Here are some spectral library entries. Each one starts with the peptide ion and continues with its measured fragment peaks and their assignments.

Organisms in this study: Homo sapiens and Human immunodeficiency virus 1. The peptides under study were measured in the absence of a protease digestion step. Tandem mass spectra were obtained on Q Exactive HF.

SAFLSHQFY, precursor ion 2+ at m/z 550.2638
    84.045(21%) immonium Q-NH3
    84.081(56%)
    86.095(4%)
    86.097(94%) immonium L/I
    87.056(5%)
    101.072(5%) immonium Q
    102.055(22%)
    104.071(9%)
    110.072(13%) immonium H
    112.051(4%)
    115.087(4%)
    120.081(100%) immonium F
    129.067(5%)
    129.103(62%)
    131.071(4%)
    131.082(43%) a2+
    136.062(8%)
    136.076(25%) immonium Y
    147.102(8%)
    149.081(5%)
    152.071(4%)
    159.077(22%) b2+
    166.087(14%)
    169.134(5%)
    182.081(27%) y1+
    185.129(4%)
    197.129(4%)
    201.124(4%)
    207.113(5%)
    213.881(15%)
    225.099(8%)
    226.156(4%)
    228.088(5%)
    231.114(5%)
    233.165(12%)
    239.150(4%)
    243.135(6%)
    243.155(16%)
    261.124(5%)
    277.119(8%)
    306.145(12%) b3+
    329.103(5%)
    330.167(4%)
    331.099(17%)
    353.159(8%) internal SHQ
    362.174(12%)
    393.131(6%)
    439.199(4%) y3-H2O+
    466.242(6%) internal LSHQ
    543.305(6%)
    612.325(17%)
    613.309(6%)
    616.779(4%)
    630.337(35%)
    681.300(12%) y5+
    690.277(4%)
    715.428(9%)
    739.484(24%)
    743.420(17%)
    760.383(5%)
    771.377(4%) b7+
    872.465(9%)
    935.607(7%)
    941.454(9%) y7+
Conf.: good

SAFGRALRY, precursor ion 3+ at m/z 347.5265
    84.081(2%)
    86.060(2%)
    86.096(8%) immonium L/I
    104.071(7%)
    107.086(1%)
    110.071(2%)
    112.087(1%) immonium R-NH3
    113.071(2%)
    115.087(2%)
    120.081(25%) immonium F
    122.081(19%)
    123.117(1%)
    129.102(3%)
    131.082(52%) a2+
    136.076(6%) immonium Y
    149.096(3%)
    156.077(1%)
    159.076(13%) b2+
    166.086(2%)
    167.081(1%)
    167.107(18%)
    169.122(3%)
    173.103(8%)
    175.119(1%)
    182.081(2%) y1+
    185.165(1%)
    191.118(3%)
    202.107(2%)
    216.098(3%)
    217.122(5%)
    227.128(7%)
    249.160(2%)
    251.150(1%)
    288.217(3%)
    321.156(1%) y2-NH3+
    329.207(4%)
    330.191(2%)
    334.140(2%)
    351.214(2%)
    451.266(1%) y3+
    517.325(2%)
    522.304(4%) y4+
    537.326(1%)
    545.319(2%)
    555.336(2%)
    572.362(6%)
    661.379(1%) y5-NH3+
    684.394(3%)
    695.354(1%)
    695.468(2%)
    702.404(3%)
    718.399(7%) y6-NH3+
    719.431(63%)
    735.425(16%) y6+
    772.458(1%)
    790.468(17%)
    823.445(2%)
    865.468(5%) y7-NH3+
    882.494(100%) y7+
    953.531(32%) y8+
Conf.: firm